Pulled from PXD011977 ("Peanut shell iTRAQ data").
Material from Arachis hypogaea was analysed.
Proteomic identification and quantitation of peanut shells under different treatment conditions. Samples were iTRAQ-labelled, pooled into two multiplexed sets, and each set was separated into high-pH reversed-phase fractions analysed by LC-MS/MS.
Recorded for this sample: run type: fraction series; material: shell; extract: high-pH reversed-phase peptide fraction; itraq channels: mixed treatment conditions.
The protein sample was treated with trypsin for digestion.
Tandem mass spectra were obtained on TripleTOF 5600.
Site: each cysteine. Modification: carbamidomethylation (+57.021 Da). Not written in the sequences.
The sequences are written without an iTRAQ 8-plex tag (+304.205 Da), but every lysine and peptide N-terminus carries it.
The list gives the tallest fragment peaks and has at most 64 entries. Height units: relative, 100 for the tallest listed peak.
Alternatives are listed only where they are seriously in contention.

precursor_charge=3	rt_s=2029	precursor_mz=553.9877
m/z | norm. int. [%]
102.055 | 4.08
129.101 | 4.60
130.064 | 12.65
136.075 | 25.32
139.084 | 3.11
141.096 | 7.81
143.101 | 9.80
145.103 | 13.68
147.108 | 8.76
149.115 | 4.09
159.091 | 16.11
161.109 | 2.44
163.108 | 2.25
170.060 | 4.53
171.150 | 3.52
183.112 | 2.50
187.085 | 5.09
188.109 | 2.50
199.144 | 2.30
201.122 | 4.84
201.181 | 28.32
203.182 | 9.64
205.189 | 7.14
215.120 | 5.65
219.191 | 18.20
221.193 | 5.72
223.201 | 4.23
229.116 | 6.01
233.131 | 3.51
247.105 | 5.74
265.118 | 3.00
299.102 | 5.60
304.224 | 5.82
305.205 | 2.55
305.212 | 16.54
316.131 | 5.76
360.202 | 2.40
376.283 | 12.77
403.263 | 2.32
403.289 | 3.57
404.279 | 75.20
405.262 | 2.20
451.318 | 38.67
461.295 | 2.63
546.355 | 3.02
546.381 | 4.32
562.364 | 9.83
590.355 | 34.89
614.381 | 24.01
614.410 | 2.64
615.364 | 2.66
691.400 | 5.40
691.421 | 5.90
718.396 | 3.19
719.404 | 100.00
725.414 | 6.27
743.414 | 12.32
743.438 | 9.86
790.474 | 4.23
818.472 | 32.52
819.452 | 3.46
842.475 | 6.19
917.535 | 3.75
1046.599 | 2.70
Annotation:
451.318  y1 +K
614.381  y2 +Y
743.414  y3 +E
404.279  b1 +V
590.355  b2 +W
719.404  b3 +E
818.472  b4 +V
917.535  b5 +V
1046.599  b6 +E
725.414  y3-H2O
376.283  a1
562.364  a2
691.400  a3
790.474  a4
171.150  internal-VV-CO
199.144  internal-VV
201.122  internal-EV-CO
229.116  internal-EV
316.131  internal-WE
102.055  imm E
136.075  imm Y
159.091  imm W
305.212  intact tag
Putative peptide: VWEVVEYK
Confidence: 99%
Modified residues: only the fixed ones; Chemical formula: C65[13C]14H122N16[15N]2O20; Intensity explained: 65%; Bonds covered: 7 of 7; Stretches of unproven order: none